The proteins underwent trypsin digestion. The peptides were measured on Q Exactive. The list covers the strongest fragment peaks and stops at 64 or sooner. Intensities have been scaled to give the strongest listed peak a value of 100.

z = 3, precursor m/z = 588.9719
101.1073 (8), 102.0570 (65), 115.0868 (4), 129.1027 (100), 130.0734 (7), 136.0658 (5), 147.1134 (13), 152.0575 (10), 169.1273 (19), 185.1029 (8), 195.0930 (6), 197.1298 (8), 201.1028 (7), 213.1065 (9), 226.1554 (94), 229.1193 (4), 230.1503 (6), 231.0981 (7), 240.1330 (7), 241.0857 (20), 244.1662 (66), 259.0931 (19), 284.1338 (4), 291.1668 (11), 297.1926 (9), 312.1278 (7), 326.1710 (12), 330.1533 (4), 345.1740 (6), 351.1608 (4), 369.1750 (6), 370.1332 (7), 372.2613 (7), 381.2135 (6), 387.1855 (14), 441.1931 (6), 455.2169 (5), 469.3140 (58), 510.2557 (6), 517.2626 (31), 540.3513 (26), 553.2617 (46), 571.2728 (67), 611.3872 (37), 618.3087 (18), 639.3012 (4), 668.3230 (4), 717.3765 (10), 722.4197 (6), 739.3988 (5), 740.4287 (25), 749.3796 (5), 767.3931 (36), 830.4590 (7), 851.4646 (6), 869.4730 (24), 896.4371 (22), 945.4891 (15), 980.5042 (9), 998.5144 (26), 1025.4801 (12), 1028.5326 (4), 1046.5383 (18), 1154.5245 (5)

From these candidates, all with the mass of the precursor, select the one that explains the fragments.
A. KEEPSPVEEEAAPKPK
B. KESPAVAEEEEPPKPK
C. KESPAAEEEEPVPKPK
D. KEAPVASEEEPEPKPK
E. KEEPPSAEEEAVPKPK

A, KEEPSPVEEEAAPKPK.

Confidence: very high, 99%
Marked peaks: y1 (147.1134), y2 (244.1662), y3 (372.2613), y4 (469.3140), y5 (540.3513), y6 (611.3872), y7 (740.4287), y8 (869.4730), y9 (998.5144), b3 (387.1855), b5 (571.2728), b6 (668.3230), b7 (767.3931), b8 (896.4371), b9 (1025.4801), b10 (1154.5245), y1-H2O (129.1027), y2-H2O (226.1554), y7-H2O (722.4197), y8-H2O (851.4646), y9-H2O (980.5042), b2-H2O (240.1330), b3-H2O (369.1750), b5-H2O (553.2617), b7-H2O (749.3796), a1 (101.1073), a2 (230.1503), a7 (739.3988), int(PV) (197.1298), int(VE) (229.1193), int(EE-CO) (231.0981), int(EE) (259.0931), int(APK) (297.1926), int(PVE) (326.1710), int(PSPV) (381.2135), int(PVEE) (455.2169), int(PSPVE) (510.2557), int(PSPVEE) (639.3012)
Probable second peptide in the scan: KTDLVTPEGSK, 2+, precursor 587.82. Ions: y3 (291.1668), y5 (517.2626), y6 (618.3087), y7 (717.3765), y8 (830.4590), y9 (945.4891), b10 (1028.5326), y10 (1046.5383)